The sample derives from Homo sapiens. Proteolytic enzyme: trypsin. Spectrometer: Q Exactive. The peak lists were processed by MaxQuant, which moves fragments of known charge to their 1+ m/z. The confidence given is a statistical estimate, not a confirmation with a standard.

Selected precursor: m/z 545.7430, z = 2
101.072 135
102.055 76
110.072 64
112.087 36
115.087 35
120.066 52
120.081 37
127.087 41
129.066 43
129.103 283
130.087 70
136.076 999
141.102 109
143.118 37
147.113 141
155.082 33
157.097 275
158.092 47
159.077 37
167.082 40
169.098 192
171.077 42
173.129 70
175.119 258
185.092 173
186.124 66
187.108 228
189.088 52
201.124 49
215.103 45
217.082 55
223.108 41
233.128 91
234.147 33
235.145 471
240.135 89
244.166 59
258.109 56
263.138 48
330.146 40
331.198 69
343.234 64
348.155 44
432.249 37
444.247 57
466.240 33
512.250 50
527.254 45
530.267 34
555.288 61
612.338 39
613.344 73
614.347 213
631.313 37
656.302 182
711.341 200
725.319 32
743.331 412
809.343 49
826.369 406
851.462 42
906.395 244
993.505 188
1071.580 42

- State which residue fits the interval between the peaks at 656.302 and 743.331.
  Here the gap is 87.029, a match for serine (S) with its residue mass of 87.032.

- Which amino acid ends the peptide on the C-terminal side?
  Arginine (R)

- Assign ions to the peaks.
  y(1) at 175.12 | y(4) at 512.25 | y(6) at 656.30 | y(7) at 743.33 | y(8) at 906.40 | b(2) at 185.09 | b(3) at 348.16 | y(1)-NH3 at 158.09 | y(7)-H2O at 725.32 | b(2)-H2O at 167.08 | b(3)-H2O at 330.15 | a(2) at 157.10 | R-NH3 immonium at 112.09 | Y immonium at 136.08

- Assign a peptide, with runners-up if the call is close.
  SPYSGSSYSR
Estimated probability: 99%

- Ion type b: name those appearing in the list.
  b2 and b3.

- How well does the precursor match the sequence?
  With a calculated m/z of 545.7436, the error comes to -1.2 ppm.